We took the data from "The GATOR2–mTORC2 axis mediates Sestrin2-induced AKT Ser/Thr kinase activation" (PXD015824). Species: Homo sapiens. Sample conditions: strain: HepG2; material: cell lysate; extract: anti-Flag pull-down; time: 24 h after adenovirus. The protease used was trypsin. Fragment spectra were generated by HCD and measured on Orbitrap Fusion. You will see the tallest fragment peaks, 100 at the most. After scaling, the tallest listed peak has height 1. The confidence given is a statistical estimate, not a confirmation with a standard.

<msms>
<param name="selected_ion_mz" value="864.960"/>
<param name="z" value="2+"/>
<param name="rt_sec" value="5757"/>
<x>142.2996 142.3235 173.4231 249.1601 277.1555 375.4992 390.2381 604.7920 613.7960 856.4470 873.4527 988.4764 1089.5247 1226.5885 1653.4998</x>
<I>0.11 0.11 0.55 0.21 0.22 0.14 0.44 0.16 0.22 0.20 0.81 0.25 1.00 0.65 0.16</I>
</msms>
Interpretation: YLLLHTDGPLASSWR (0.90)
Theoretical neutral mass: 1727.8995 Da
Bond coverage: 6 of 14
Protein match: Sestrin-2 (SESN2, P58004)
Location: 98-112
Precursor neutral mass: 1727.905 Da
Peptide ends: one end was not made by the enzyme
Order not fixed by the main ion series: Y1-L2, G8-R15
Explained peaks:
873.4527: y8
988.4764: y9
1089.5247: y10
1226.5885: y11
613.7960: y11++
277.1555: b2
390.2381: b3
856.4470: b7
604.7920: y11-H2O++
249.1601: a2